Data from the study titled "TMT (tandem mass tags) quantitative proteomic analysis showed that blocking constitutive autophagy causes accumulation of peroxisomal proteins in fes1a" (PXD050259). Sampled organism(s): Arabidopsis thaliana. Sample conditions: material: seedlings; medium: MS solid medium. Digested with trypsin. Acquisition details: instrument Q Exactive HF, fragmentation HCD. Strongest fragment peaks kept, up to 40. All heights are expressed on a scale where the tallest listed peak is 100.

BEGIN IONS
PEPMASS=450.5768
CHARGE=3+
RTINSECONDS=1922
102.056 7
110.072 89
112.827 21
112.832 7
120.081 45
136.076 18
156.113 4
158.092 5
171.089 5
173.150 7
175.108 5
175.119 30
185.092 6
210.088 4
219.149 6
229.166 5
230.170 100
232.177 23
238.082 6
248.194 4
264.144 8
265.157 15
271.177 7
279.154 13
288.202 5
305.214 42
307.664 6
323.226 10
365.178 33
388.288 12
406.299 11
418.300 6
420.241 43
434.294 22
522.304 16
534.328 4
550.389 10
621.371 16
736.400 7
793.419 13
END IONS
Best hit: (tmtpro)-DHGDVAYLR, 99%
Molecular formula: C53[13C]7H93N15[15N]2O18
Calculated monoisotopic mass: 1348.7060 Da
Error: +1.9 ppm
Matched intensity: 49%
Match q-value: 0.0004
Protein's organism: Arabidopsis thaliana
Order not shown by the fragments: A6-Y7
Interpreted peaks:
110.072 imm H
420.241 b1+
305.214 tag ion
365.178 b4++
175.119 y1+
136.076 imm Y
522.304 y4+
621.371 y5+
279.154 b2++
793.419 y7+
271.177 y2-NH3+
736.400 y6+
307.664 b3++
158.092 y1-NH3+
288.202 y2+